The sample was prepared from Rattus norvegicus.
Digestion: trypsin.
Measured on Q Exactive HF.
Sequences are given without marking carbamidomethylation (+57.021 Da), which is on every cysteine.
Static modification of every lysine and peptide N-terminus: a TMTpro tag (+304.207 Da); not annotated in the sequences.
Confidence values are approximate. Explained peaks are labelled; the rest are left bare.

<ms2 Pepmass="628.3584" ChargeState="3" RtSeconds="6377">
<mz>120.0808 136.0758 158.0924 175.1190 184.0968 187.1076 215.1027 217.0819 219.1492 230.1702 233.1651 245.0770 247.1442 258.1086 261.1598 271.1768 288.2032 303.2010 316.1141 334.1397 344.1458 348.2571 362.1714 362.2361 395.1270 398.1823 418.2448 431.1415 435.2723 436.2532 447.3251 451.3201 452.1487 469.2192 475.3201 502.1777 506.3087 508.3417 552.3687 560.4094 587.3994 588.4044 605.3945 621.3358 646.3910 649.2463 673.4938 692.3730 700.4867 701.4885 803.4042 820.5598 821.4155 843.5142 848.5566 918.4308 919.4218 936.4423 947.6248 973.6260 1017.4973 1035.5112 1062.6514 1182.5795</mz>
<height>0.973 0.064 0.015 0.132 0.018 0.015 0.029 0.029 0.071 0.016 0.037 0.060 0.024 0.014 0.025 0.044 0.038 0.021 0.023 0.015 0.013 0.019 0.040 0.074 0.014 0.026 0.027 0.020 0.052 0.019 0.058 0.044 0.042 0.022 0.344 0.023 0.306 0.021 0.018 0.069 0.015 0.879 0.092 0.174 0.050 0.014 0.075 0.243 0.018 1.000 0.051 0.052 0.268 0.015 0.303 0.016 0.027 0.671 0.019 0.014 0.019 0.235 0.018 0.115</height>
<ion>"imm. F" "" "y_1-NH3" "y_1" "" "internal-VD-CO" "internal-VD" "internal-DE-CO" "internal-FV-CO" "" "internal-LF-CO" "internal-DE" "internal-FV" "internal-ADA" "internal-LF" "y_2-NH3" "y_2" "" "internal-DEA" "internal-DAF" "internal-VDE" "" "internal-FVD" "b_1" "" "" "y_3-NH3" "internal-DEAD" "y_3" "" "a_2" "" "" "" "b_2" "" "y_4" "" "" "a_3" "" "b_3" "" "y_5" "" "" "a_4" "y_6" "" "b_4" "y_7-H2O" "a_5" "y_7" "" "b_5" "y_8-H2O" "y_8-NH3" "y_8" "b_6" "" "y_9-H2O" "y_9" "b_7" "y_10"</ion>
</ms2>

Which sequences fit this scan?
1) GLLLFVDEADAFLR, 0.99

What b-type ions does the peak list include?
b1, b2, b3, b4, b5, b6 and b7.

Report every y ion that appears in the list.
y1, y2, y3, y4, y5, y6, y7, y8, y9 and y10.

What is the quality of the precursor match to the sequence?
The deviation from the calculated m/z of 628.3581 is +0.5 ppm.